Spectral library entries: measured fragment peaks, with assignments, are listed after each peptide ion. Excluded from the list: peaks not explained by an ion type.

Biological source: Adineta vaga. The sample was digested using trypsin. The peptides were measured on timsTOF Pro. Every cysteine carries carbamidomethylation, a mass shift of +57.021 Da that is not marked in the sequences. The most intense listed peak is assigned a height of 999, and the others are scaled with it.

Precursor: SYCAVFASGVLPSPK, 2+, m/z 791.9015
223.109:74 (a2)
233.092:36 (b2-H2O)
244.165:52 (y2)
315.165:31 (internal-ASGV)
331.147:72 (internal-CAV)
331.197:34 (y3)
363.167:60 (internal-FASG)
410.239:57 (y4-H2O)
411.136:367 (b3)
428.252:559 (y4)
454.180:38 (a4)
464.162:124 (b4-H2O)
482.172:319 (b4)
541.339:225 (y5)
553.247:57 (a5)
563.234:113 (b5-H2O)
581.239:140 (b5)
640.405:62 (y6)
697.428:298 (y7)
710.307:43 (b6-H2O)
728.302:53 (b6)
784.459:444 (y8)
837.488:65 (y9-H2O)
855.492:610 (y9)
858.386:32 (a8)
886.374:57 (b8)
1002.565:999 (y10)
1101.631:350 (y11)
1172.670:282 (y12)
Posterior probability: 0.99

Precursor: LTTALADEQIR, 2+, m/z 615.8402
316.191:80 (b3)
416.265:141 (y3)
545.307:256 (y4)
559.296:94 (y10++)
607.323:293 (p-NH3++)
660.328:241 (y5)
731.370:901 (y6)
844.454:999 (y7)
915.491:610 (y8)
1016.540:749 (y9)
Posterior probability: 0.99

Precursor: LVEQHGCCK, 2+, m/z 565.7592
331.133:96 (y5++)
395.158:65 (y6++)
449.164:36 (y3-H2O)
450.150:36 (y3-NH3)
467.183:59 (y3)
483.180:37 (internal-QHGC)
524.196:410 (y4)
607.313:43 (b5)
661.254:329 (y5)
772.284:210 (y6-NH3)
789.315:167 (y6)
796.372:60 (a7)
824.377:42 (b7)
900.342:266 (y7-H2O)
918.353:754 (y7)
999.406:72 (y8-H2O)
1017.424:406 (y8)
1130.509:999 (p)
Posterior probability: 0.99

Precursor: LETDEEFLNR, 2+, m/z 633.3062
243.133:206 (b2)
289.163:110 (y2)
402.246:133 (y3)
512.245:104 (y8++)
549.316:301 (y4)
570.232:91 (b5-H2O)
624.297:274 (p-H2O++)
678.362:139 (y5)
922.429:325 (y7)
1005.457:99 (y8-H2O)
1023.474:999 (y8)
1135.505:102 (y9-NH3)
1152.524:269 (y9)
Posterior probability: 0.95
Runners-up: LETEDEFLNR (0.05)

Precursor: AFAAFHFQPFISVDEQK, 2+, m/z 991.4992
290.151:11 (b3)
386.207:12 (y3-H2O)
508.252:14 (b5)
519.242:25 (y4)
617.324:19 (a6)
645.318:29 (b6)
705.340:29 (y6)
764.392:17 (a7)
792.385:18 (b7)
920.444:60 (b8)
1062.549:15 (y9)
1063.554:19 (y9 iso1)
1172.584:14 (y10-H2O)
1190.601:13 (y10)
1337.666:12 (y11)
1474.740:23 (y12)
1621.802:18 (y13)
1692.828:11 (y14)
1981.982:999 (p)
Posterior probability: 0.99